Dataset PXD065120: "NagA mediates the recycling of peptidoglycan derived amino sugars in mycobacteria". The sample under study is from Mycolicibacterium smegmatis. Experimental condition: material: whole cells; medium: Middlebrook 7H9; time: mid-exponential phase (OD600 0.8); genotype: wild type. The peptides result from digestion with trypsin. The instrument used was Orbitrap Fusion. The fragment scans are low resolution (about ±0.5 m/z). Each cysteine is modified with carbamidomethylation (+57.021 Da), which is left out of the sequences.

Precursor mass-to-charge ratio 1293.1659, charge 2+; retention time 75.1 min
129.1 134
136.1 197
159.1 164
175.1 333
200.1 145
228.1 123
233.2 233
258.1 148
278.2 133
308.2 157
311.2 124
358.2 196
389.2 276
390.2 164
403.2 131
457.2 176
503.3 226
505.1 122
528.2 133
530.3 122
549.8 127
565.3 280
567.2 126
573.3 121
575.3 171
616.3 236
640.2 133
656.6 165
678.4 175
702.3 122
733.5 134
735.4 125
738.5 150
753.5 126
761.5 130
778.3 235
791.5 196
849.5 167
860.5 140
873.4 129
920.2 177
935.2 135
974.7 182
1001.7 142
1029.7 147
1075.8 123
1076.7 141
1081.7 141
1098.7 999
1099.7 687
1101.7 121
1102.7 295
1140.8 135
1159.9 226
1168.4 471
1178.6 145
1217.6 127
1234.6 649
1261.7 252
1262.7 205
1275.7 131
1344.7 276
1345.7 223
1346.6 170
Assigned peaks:
175.1  y1+
233.2  b2-H2O+
565.3  y5+
678.4  y6+
735.4  b6-H2O+
791.5  y7+
849.5  b7-NH3+
860.5  y16++
1001.7  y9+
1081.7  y10-NH3+
1098.7  y10+
1099.7  y10+ isotope
1168.4  y21++
1261.7  y11+
1262.7  y11+ isotope
Best candidate: YSPYQNISADGKYPPILITTSTR, probability 0.90
Theoretical neutral mass: 2584.3173 Da
Precursor error: -0.0 ppm
Bonds covered: 9 of 22
Taxon: Mycolicibacterium smegmatis
Residues the ladder does not order: Y1-S2, P3-I7, S8-K12, P15-I16, T19-T22